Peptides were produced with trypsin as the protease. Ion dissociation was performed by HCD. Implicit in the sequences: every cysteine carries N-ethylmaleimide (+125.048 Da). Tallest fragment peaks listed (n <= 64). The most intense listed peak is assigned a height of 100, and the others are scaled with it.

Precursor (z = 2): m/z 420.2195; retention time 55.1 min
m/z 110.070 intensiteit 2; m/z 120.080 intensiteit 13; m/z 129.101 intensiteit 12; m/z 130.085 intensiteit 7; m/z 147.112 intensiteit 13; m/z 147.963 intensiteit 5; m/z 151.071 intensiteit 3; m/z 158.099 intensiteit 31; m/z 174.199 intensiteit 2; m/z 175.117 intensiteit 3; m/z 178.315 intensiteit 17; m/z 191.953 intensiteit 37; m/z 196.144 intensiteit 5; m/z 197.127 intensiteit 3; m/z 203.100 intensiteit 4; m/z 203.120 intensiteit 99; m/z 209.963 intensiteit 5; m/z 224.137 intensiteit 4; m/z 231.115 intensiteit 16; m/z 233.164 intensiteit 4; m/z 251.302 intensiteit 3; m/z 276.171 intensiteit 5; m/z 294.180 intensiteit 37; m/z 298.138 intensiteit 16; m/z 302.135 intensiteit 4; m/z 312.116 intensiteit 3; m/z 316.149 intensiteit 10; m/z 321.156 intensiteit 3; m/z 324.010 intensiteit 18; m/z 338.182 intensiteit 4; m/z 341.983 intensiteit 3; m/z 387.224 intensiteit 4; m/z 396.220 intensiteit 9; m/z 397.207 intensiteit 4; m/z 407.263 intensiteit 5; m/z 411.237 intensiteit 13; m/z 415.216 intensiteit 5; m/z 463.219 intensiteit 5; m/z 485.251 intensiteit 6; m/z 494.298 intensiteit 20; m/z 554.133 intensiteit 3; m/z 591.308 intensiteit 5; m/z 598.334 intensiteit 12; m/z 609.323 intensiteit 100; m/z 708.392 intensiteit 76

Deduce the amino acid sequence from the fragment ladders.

For precursor m/z 420.2195 and charge 2+: neutral mass 838.424 Da.

The y ions, taken from the C-terminus, build up from water plus a proton (19.018):
y1 147.112: +128.094 = K
y2 294.180: +147.068 = F
y3 407.263: +113.083 = L/I
y4 494.298: +87.035 = S
y5 609.323: +115.025 = D
y6 708.392: +99.069 = V
Taking the last y ion from MH+ leaves 131.04 = M

Peptide match MVDSLFK; calc. mass 838.426 Da. These steps cannot tell L from I.

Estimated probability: 99%
Peak labels:
mz,ion
120.080,immonium F
129.101,y1-H2O
130.085,y1-NH3
147.112,y1
203.120,a2
231.115,b2
276.171,y2-H2O
294.180,y2
298.138,internal DSL-H2O
302.135,internal VDS
316.149,internal DSL
407.263,y3
415.216,internal VDSL
463.219,internal DSLF
494.298,y4
591.308,y5-H2O
609.323,y5
708.392,y6